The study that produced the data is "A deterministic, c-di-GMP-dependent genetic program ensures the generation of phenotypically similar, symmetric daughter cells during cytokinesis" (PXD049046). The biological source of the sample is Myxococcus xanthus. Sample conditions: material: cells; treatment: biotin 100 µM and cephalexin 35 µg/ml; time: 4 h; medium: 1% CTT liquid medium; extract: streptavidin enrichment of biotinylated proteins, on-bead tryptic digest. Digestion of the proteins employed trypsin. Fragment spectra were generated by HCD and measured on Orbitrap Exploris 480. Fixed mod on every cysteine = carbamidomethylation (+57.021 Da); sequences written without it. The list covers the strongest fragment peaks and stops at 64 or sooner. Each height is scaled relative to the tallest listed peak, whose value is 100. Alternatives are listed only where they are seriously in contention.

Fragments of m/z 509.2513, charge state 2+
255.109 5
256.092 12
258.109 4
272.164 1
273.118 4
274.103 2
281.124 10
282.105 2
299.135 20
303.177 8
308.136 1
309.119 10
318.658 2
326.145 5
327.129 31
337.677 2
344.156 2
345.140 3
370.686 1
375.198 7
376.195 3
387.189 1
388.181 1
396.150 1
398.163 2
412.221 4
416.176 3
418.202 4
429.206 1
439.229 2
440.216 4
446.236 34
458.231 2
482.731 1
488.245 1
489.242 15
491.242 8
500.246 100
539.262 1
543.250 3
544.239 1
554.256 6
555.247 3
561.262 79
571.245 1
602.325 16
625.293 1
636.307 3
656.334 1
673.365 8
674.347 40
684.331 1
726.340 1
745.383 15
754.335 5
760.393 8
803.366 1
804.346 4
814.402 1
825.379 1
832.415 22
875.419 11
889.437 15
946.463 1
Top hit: AADSAIADGAR - 0.99
Elemental formula: C40H68N14O17
Matched intensity: 42%
Backbone bonds with an ion: 8 of 10
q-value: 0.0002
Measured neutral mass: 1016.488 Da
Order taken from the database: G9-R11
Fragment ions: internal ADS-18 256.092, b(3) 258.109, internal ADS 274.103, y(3) 303.177, b(4)-18 327.129, b(4) 345.140, internal DSAI 387.189, a(5) 388.181, b(5)-18 398.163, b(5) 416.176, y(4) 418.202, y(9)-18^2+ 429.206, y(5) 489.242, prec-18^2+ 500.246, y(6) 602.325, y(7)-17 656.334, y(7) 673.365, b(9)-18 754.335, y(8) 760.393, b(10)-18 825.379, y(9) 875.419, y(10) 946.463
Further peaks fit a co-eluting peptide: QGSALDAEAR [z=2] - b(3) 273.118, b(4) 344.156, y(3) 375.198, y(4) 446.236, y(5) 561.262, y(6) 674.347, y(7) 745.383, y(8) 832.415, y(9) 889.437